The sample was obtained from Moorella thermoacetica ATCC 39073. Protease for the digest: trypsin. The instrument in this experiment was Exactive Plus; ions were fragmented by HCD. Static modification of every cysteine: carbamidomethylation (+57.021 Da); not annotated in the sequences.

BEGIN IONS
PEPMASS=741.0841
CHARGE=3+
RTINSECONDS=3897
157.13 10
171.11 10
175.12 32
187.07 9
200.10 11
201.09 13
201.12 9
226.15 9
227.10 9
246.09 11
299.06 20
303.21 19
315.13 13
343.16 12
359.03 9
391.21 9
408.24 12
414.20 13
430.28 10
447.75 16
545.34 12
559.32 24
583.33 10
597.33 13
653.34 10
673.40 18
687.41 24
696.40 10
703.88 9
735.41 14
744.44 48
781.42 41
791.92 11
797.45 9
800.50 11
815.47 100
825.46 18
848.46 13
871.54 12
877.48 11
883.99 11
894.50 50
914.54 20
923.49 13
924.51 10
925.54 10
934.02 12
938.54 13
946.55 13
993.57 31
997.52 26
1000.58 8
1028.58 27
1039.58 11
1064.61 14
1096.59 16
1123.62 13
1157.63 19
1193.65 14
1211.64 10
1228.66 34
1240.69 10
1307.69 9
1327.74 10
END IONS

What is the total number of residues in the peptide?
20 residues.

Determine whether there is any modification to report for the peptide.
None.

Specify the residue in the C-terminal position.
R (arginine).

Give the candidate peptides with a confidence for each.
{"KPELNAQLVAENVAAQLEKR": "firm"}

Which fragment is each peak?
175.12 y(1) | 303.21 y(2) | 545.34 y(4) | 673.40 y(5) | 744.44 y(6) | 815.47 y(7) | 408.24 y(7)++ | 914.54 y(8) | 1028.58 y(9) | 1157.63 y(10) | 1228.66 y(11) | 1327.74 y(12) | 877.48 y(16)++ | 934.02 y(17)++ | 226.15 b(2) | 781.42 b(7) | 391.21 b(7)++ | 894.50 b(8) | 447.75 b(8)++ | 993.57 b(9) | 1064.61 b(10) | 1193.65 b(11) | 597.33 b(11)++ | 1307.69 b(12) | 703.88 b(13)++ | 1211.64 y(11)-NH3 | 735.41 precursor-NH3+++ | 171.11 int. VA | 200.10 int. AQ | 201.09 int. AE | 227.10 int. PE | 315.13 int. AEN | 343.16 int. ENV | 414.20 int. VAEN

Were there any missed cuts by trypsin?
The peptide has 1, after K19.